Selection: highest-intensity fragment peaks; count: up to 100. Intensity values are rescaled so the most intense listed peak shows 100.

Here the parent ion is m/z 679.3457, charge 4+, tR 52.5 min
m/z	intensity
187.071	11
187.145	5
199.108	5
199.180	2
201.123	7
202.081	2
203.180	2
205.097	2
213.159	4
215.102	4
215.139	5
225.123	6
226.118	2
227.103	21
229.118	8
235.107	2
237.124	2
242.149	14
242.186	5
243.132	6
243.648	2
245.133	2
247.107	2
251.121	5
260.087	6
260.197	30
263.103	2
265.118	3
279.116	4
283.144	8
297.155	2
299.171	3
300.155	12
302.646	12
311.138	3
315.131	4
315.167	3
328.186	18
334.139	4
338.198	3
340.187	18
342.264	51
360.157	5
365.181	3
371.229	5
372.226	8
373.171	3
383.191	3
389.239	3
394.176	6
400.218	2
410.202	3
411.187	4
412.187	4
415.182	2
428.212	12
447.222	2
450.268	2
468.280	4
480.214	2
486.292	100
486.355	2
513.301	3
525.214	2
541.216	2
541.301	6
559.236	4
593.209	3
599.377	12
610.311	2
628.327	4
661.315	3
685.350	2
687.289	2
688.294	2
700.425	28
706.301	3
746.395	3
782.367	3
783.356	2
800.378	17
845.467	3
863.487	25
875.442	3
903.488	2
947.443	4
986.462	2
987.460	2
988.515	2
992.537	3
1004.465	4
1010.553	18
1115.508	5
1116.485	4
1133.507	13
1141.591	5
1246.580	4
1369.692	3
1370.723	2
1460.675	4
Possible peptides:
* LQGELSGDFGELVDLMFYTIPELK (prob. 99%)
Modified residues: none
Share of listed intensity explained: 81%
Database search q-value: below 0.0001
Taxon: Echinococcus multilocularis
Precursor neutral mass: 2713.354 Da
Fragment annotation: {"260.197": "y2", "389.239": "y3", "486.292": "y4", "243.648": "y4^2", "599.377": "y5", "700.425": "y6", "863.487": "y7", "1010.553": "y8", "1141.591": "y9", "1369.692": "y11", "242.149": "b2", "299.171": "b3", "428.212": "b4", "541.301": "b5", "628.327": "b6", "685.350": "b7", "800.378": "b8", "947.443": "b9", "1004.465": "b10", "1133.507": "b11", "1246.580": "b12", "1460.675": "b14", "242.186": "y2-18", "371.229": "y3-18", "468.280": "y4-18", "845.467": "y7-18", "992.537": "y8-18", "225.123": "b2-17", "410.202": "b4-18", "411.187": "b4-17", "610.311": "b6-18", "782.367": "b8-18", "783.356": "b8-17", "986.462": "b10-18", "1115.508": "b11-18", "1116.485": "b11-17", "400.218": "a4", "513.301": "a5", "187.071": "internal-GE", "187.145": "internal-TI-28", "199.108": "internal-PE-28", "201.123": "internal-LS", "205.097": "internal-FG", "213.159": "internal-LV", "215.102": "internal-VD", "215.139": "internal-TI", "227.103": "internal-PE", "229.118": "internal-DL", "235.107": "internal-DF-28", "237.124": "internal-YT-28", "243.132": "internal-EL", "245.133": "internal-LM", "247.107": "internal-YT-18", "251.121": "internal-MF-28", "260.087": "internal-SGD", "263.103": "internal-DF", "265.118": "internal-YT", "279.116": "internal-MF", "283.144": "internal-FY-28", "300.155": "internal-GEL", "311.138": "internal-FY", "315.131": "internal-QGE", "328.186": "internal-LVD", "334.139": "internal-FGE", "340.187": "internal-IPE", "360.157": "internal-DLM", "373.171": "internal-LSGD", "394.176": "internal-FYT-18", "412.187": "internal-FYT", "447.222": "internal-FGEL", "987.460": "b10-18 13C"}

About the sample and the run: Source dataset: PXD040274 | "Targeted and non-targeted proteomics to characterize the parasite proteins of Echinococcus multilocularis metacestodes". This sample is of Echinococcus multilocularis origin. Recorded for this sample: material: metacestode vesicle tissue; method: nanoLC C18, Q Exactive, data-dependent label-free. Digestion protease: trypsin. Precursor fragmentation: HCD.